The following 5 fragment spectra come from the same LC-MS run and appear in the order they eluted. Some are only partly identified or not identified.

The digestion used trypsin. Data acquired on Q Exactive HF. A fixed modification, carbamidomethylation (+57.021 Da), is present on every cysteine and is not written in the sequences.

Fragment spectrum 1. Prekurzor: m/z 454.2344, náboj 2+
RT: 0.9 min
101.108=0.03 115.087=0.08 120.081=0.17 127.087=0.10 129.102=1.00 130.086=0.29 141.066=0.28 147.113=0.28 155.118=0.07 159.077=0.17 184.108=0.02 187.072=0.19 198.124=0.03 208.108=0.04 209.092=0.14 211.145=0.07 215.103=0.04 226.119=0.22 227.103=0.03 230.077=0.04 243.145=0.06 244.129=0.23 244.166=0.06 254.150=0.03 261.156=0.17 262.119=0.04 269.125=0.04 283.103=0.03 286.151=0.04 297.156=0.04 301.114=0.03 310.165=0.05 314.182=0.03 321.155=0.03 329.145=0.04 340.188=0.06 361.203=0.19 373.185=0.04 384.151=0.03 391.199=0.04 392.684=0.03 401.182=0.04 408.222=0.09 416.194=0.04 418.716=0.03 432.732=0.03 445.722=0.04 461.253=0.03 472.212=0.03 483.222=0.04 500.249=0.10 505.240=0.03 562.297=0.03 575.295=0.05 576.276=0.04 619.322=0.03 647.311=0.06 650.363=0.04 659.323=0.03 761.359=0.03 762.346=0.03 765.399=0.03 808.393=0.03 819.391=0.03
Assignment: no reliable match

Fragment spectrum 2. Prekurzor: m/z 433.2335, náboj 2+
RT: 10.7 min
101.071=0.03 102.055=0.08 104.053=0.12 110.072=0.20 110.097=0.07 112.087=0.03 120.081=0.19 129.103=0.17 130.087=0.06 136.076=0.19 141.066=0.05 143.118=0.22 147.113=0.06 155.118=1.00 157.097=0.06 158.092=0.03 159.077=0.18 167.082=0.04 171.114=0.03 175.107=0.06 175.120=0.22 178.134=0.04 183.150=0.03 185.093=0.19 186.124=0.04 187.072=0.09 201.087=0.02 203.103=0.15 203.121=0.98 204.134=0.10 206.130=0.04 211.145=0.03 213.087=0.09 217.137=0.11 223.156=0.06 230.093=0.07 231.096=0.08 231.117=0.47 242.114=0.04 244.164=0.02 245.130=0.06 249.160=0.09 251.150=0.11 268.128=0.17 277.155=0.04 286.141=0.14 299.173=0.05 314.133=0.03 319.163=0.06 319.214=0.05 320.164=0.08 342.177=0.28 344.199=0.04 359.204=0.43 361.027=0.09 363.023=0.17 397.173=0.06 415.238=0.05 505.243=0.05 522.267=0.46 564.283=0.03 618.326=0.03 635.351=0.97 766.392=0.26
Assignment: VMLYPSR
Confidence in the match: fairly confident
Lower-ranked matches: none close
Formula: C39H64N10O10S
Monoisotopic mass: 864.4528 Da
Identified fragments:
y(1): 175.120
y(3): 359.204
y(4): 522.267
y(5): 635.351
y(6): 766.392
b(2): 231.117
b(3): 344.199
y(1)-NH3: 158.092
y(3)-NH3: 342.177
y(4)-NH3: 505.243
y(5)-NH3: 618.326
a(2): 203.121
int(PS-CO): 157.097
int(PS-H2O): 167.082
int(PS): 185.093
int(ML-CO): 217.137
int(ML): 245.130
int(LY-CO): 249.160
int(LY): 277.155
M immonium: 104.053
R-NH3 immonium: 112.087
Y immonium: 136.076

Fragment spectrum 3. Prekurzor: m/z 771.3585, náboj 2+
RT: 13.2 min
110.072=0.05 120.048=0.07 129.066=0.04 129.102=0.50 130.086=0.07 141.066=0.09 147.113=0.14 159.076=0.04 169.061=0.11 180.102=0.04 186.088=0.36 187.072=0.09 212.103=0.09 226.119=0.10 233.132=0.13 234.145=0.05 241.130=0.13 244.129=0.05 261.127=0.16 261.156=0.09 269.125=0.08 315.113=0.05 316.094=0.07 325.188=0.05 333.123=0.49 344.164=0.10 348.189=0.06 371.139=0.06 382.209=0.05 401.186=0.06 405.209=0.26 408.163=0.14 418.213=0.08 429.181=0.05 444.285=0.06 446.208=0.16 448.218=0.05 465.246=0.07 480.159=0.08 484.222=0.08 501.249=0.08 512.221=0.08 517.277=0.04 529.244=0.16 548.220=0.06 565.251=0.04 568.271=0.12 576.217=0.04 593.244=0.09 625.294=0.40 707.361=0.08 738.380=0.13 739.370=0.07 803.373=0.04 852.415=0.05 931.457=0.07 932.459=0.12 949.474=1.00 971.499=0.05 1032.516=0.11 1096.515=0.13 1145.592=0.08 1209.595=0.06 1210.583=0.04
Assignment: GQM[+15.9949]LM[+15.9949]PNIGYGSNK
Confidence in the match: confident
Lower-ranked matches: none close
Formula: C64H104N18O22S2
Monoisotopic mass: 1540.7014 Da
Identified fragments:
y(1): 147.113
y(2): 261.156
y(3): 348.189
y(4): 405.209
y(5): 568.271
y(6): 625.294
y(7): 738.380
y(8): 852.415
y(9): 949.474
y(10): 1096.515
y(11): 1209.595
b(2): 186.088
b(3): 333.123
b(4): 446.208
b(5): 593.244
y(1)-H2O: 129.102
y(1)-NH3: 130.086
y(2)-NH3: 244.129
y(9)-H2O: 931.457
y(10)-CH4SO: 1032.516
y(11)-CH4SO: 1145.592
b(2)-NH3: 169.061
b(3)-CH4SO: 269.125
b(3)-H2O: 315.113
b(3)-NH3: 316.094
b(4)-CH4SO: 382.209
b(4)-NH3: 429.181
b(5)-CH4SO: 529.244
b(5)-NH3: 576.217
a(4): 418.213
a(5): 565.251
int(PN): 212.103
int(M[+15.9949]L-CO): 233.132
int(M[+15.9949]L): 261.127
int(PNI): 325.188
int(M[+15.9949]LM[+15.9949]): 408.163
int(NIGY): 448.218

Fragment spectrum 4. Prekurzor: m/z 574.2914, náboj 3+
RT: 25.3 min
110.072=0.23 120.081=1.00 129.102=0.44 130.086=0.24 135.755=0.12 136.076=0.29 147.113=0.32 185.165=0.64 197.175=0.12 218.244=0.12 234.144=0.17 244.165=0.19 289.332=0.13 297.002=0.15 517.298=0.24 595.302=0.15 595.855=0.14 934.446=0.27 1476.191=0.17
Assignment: none found

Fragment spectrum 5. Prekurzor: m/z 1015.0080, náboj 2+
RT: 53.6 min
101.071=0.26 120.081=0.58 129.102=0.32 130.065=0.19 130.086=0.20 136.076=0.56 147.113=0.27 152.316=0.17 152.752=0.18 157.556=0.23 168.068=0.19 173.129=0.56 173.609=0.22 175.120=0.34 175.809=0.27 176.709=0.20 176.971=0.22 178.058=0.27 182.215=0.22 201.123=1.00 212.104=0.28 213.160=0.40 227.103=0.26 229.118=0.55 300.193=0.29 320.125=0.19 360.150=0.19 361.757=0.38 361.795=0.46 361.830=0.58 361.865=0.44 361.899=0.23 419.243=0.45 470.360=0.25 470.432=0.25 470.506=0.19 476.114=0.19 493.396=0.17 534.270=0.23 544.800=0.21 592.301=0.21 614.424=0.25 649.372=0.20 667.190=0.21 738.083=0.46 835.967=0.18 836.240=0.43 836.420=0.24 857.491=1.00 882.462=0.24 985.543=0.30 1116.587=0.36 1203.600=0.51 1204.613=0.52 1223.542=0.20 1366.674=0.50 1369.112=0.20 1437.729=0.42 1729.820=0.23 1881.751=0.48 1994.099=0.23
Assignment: no reliable match